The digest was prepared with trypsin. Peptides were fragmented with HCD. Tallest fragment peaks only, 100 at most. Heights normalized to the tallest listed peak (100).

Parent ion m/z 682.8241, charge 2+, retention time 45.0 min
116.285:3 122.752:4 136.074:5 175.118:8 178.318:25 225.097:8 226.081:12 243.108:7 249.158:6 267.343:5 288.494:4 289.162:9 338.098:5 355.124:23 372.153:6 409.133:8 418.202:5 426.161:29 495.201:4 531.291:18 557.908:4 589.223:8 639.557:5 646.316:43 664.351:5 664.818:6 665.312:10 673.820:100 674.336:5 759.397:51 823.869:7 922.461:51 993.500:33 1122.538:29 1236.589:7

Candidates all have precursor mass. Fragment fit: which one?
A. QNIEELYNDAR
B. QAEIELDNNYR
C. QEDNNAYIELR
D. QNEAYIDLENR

Answer: D, QNEAYIDLENR.

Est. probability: 0.99
What each peak is: Imm-Y at 136.07, y(1) at 175.12, b(2)-H2O at 225.10, b(2)-NH3 at 226.08, b(2) at 243.11, y(2) at 289.16, b(3)-NH3 at 355.12, b(3) at 372.15, y(3) at 418.20, b(4)-NH3 at 426.16, y(4) at 531.29, b(5)-NH3 at 589.22, y(5) at 646.32, precursor-H2O^2+ at 673.82, y(6) at 759.40, y(7) at 922.46, y(8) at 993.50, y(9) at 1122.54, y(10) at 1236.59